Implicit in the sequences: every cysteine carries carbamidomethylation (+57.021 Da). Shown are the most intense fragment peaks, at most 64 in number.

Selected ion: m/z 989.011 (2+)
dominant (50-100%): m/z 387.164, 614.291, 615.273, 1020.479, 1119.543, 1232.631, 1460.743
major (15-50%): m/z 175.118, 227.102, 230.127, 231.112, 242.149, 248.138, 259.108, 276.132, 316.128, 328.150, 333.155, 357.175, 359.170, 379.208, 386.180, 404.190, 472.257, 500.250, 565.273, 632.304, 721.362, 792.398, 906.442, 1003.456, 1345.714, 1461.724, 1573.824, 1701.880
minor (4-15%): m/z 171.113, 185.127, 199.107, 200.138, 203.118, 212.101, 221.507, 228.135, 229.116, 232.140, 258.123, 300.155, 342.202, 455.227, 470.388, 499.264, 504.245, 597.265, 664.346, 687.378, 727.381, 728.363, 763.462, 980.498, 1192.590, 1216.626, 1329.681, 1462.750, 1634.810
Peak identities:
  175.118 y1 +R
  232.140 y2 +G
  379.208 y3 +F
  565.273 y5 +GE
  664.346 y6 +V
  721.362 y7 +G
  792.398 y8 +A
  906.442 y9 +N
  1020.479 y10 +N
  1119.543 y11 +V
  1232.631 y12 +L
  1345.714 y13 +I
  1460.743 y14 +D
  1573.824 y15 +L
  1701.880 y17 +GA
  276.132 b2 +QF
  333.155 b3 +G
  404.190 b4 +A
  632.304 b6 +LD
  1003.456 y10-NH3
  258.123 b2-H2O
  259.108 b2-NH3
  316.128 b3-NH3
  386.180 b4-H2O
  387.164 b4-NH3
  499.264 b5-H2O
  500.250 b5-NH3
  614.291 b6-H2O
  615.273 b6-NH3
  727.381 b7-H2O
  728.363 b7-NH3
  248.138 a2
  980.498 precursor-NH3++
  185.127 internal-AL
  228.135 internal-AGV
  229.116 internal-LD
  242.149 internal-GAL
  300.155 internal-ALD
  342.202 internal-LDI
  357.175 internal-GALD
Leading candidate: QFGALDILVNNAGVGEFGR [99%]
Modifications: none
Formula: C88H137N25O27
Calculated mass: 1976.0116 Da
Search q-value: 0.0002
Source protein: 3-oxoacyl-[acyl-carrier-protein] reductase FabG (fabG, A0A0K2G7G5)
Position in protein: 80-98

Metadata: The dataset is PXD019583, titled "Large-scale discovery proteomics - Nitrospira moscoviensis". Taxon: Nitrospira moscoviensis. The sample: run type: fraction series; strain: M-1; genome: NZ_CP011801.1; material: cells; medium: NOB mineral salts medium with nitrite; setting: membrane bioreactor, steady state; extract: soluble protein fraction, high pH reversed-phase fractionated; fraction: high pH fraction 7. Enzymatic digestion was performed using trypsin. Source instrument: Q Exactive.